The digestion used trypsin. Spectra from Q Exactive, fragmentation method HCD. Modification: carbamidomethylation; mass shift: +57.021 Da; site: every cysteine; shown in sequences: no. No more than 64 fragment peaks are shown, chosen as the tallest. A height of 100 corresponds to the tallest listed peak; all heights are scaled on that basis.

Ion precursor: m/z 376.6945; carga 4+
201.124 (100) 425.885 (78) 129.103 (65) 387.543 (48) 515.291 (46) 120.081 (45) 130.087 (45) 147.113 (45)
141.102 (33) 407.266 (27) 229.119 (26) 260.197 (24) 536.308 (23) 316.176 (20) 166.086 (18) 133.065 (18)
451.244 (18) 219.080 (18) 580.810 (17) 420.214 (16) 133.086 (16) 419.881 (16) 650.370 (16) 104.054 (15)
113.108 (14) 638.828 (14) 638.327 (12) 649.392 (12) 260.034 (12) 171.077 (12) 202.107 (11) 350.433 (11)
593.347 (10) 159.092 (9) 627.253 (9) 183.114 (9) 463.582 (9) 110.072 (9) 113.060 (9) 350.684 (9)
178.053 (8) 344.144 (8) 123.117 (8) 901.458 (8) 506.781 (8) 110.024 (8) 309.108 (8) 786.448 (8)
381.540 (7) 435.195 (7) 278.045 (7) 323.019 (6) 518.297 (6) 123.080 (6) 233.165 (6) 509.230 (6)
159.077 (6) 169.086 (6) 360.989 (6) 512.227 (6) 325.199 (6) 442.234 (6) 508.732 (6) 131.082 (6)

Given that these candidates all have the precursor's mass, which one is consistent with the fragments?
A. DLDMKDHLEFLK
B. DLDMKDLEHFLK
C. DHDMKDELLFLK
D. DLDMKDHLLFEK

Candidate A: DLDMKDHLEFLK.

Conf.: almost certain
Assignments: imm M (104.054), imm H (110.072), imm F (120.081), y1-H2O (129.103), y1-NH3 (130.087), y1 (147.113), a2 (201.124), b2 (229.119), y2 (260.197), y5++ (325.199), b3 (344.144), y9+++ (387.543), y3 (407.266), y10+++ (425.885), y7-H2O++ (442.234), y7++ (451.244), y11+++ (463.582), y8-NH3++ (506.781), MKDH internal (512.227), y8++ (515.291), y4-H2O (518.297), y4 (536.308), y9++ (580.810), y10++ (638.327), y10++ iso1 (638.828), y5 (649.392), y6 (786.448)